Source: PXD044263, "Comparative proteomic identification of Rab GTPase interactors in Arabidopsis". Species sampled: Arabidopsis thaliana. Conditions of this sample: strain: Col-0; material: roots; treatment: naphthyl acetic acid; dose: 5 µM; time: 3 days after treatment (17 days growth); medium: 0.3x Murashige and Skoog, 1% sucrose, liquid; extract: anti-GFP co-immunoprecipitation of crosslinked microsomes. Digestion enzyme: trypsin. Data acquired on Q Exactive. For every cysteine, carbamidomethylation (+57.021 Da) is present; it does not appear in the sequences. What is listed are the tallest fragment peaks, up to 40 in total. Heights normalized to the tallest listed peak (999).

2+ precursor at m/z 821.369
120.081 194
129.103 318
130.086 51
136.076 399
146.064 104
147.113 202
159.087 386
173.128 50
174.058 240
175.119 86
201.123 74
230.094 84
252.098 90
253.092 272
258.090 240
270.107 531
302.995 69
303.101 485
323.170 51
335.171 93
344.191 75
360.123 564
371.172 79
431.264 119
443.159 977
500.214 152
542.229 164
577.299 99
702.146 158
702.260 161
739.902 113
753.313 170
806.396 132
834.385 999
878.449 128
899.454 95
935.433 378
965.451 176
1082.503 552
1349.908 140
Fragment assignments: 834.385 is y7; 443.159 is b4-H2O; 360.123 is b3; 1082.503 is y9; 303.101 is b2; 935.433 is y8; 129.103 is y1-H2O; 258.090 is internal-PC; 174.058 is b1; 147.113 is y1; 120.081 is Imm-F; 542.229 is b5-H2O; 500.214 is internal-PCLE; 146.064 is a1; 577.299 is y5; 335.171 is y3; 230.094 is internal-PC-CO; 371.172 is internal-PCL; 201.123 is internal-TV; 130.086 is y1-NH3; 173.128 is internal-TV-CO
Peptide: [Acetyl]-MEGTVFTPCLEGMK - near certain
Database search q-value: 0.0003
Protein match: Glycolipid transfer protein 1 (GLTP1, O22797)
Stretches of unproven order: T4-V5, P8-C9, L10-E11, G12-M13